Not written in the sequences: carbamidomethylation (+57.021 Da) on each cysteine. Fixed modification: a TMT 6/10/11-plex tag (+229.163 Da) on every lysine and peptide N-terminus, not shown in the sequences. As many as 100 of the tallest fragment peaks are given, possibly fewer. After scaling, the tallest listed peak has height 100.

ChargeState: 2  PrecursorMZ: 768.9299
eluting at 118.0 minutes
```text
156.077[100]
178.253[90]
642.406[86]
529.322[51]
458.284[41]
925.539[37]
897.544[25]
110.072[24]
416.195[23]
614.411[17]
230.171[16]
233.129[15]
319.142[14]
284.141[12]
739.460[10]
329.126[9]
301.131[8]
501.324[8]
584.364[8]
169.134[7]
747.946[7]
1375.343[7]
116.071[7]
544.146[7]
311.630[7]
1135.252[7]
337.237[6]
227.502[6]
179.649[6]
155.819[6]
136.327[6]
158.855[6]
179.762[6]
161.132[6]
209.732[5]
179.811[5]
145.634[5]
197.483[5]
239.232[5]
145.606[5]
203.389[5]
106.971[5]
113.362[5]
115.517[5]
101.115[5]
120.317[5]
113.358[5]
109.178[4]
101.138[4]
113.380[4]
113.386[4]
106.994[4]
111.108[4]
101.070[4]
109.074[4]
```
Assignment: LDALPWPVPYH (high)
Molecular formula: C73[13C]4H110N15[15N]O17 | Calculated mass: 1535.8339 Da | Precursor error: +7.4 ppm | Backbone bonds with an ion: 8 of 10 | Protein match: Hydantoinase/oxoprolinase (Dhaf_2734, B8FWE8) | Protein's organism: Desulfitobacterium hafniense | Precursor neutral mass: 1535.845 Da | Cleavage: one end was not made by the enzyme | Stretches of unproven order: L1-D2, P7-V8
Fragment matches: imm(H) = 110.07, y1 = 156.08, whole tag = 230.17, int(PW) = 284.14, y2-H2O = 301.13, y2 = 319.14, y3 = 416.20, b2 = 458.28, a3 = 501.32, b3 = 529.32, a4 = 614.41, b4 = 642.41, b5 = 739.46, a6 = 897.54, b6 = 925.54

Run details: Sample species: Desulfitobacterium hafniense DCB-2. Sample conditions: strain: DCB-2; material: cells; extract: OFF-Gel peptide fraction; fraction: 05. The protease here was trypsin. Setup: Orbitrap Fusion Lumos, HCD.